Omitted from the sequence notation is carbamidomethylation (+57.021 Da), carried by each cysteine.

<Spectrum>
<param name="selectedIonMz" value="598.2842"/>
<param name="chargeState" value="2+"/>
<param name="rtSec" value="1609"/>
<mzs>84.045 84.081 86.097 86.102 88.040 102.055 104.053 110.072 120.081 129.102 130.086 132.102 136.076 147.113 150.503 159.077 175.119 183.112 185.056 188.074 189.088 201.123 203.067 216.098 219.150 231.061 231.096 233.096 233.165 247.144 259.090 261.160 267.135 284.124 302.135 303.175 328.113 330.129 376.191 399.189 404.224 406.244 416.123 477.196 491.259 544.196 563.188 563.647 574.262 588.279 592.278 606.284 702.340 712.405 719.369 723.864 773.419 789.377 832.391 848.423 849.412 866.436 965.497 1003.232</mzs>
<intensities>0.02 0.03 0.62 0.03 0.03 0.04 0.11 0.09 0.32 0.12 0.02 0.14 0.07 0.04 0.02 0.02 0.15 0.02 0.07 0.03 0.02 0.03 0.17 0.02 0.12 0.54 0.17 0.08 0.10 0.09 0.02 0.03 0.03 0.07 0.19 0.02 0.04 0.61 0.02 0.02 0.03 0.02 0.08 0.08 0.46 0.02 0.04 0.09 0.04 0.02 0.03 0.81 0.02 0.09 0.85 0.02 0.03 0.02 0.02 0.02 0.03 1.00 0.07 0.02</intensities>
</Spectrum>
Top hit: DDVFLDSTQR, very high
PTMs: none
Molecular formula: C50H78N14O20
Precursor error: +1.8 ppm
Intensity explained: 78%
Backbone bonds with an ion: 8 of 9
Source protein: RNA polymerase II-associated protein 3 (RPAP3, Q9H6T3)
Species: Homo sapiens
Identified fragments: 866.436 is y7 | 719.369 is y6 | 606.284 is y5 | 86.097 is Imm-L/I | 330.129 is b3 | 231.061 is b2 | 491.259 is y4 | 120.081 is Imm-F | 302.135 is a3 | 203.067 is a2 | 175.119 is y1 | 219.150 is int(VF-CO) | 233.165 is int(FL-CO) | 247.144 is int(VF) | 477.196 is b4 | 965.497 is y8 | 404.224 is y3 | 849.412 is y7-NH3 | 88.040 is a1 | 261.160 is int(FL) | 84.045 is Imm-Q-NH3 | 848.423 is y7-H2O | 303.175 is y2 | 588.279 is y5-H2O | 189.088 is int(ST) | 702.340 is y6-NH3

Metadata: In terms of species, the sample is from Homo sapiens. The sample: run type: fraction series; strain: Hep3B; material: cells; health: hepatocellular carcinoma; method: Q Exactive, data-dependent LC-MS/MS; fraction: fraction 17. Fragmentation by HCD.